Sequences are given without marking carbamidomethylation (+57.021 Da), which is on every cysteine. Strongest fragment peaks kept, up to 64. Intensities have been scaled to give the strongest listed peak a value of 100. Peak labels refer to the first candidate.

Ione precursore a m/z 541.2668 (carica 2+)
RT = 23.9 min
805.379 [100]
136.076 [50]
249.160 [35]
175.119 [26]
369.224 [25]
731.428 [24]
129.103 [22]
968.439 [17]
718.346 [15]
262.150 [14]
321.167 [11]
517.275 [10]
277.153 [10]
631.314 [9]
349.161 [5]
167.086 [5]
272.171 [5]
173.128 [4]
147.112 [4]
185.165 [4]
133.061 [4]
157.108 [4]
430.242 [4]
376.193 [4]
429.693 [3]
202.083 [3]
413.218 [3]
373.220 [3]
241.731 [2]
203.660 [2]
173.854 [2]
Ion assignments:
y1 +R	175.119
y3 +PT	373.220
y4 +G	430.242
y5 +S	517.275
y6 +N	631.314
y7 +S	718.346
y8 +S	805.379
y9 +Y	968.439
b2 +IY	277.153
y1-H2O	157.108
y4-NH3	413.218
a2	249.160
internal SN	202.083
Y immonium	136.076
Matches:
1. IYSSNSGPTR (99%)
Mods: none | Molecular formula: C45H72N14O17 | Precursor error: -0.9 ppm | Intensity explained: 67% | Bonds covered: 8 of 9 | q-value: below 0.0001 | Neutral mass: 1080.519 Da

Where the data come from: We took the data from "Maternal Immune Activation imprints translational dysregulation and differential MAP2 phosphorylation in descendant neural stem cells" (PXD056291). The biological material was derived from Mus musculus. Sample details: material: neural stem cell line from fetal forebrain. Digestion protease: trypsin. Measured on Q Exactive.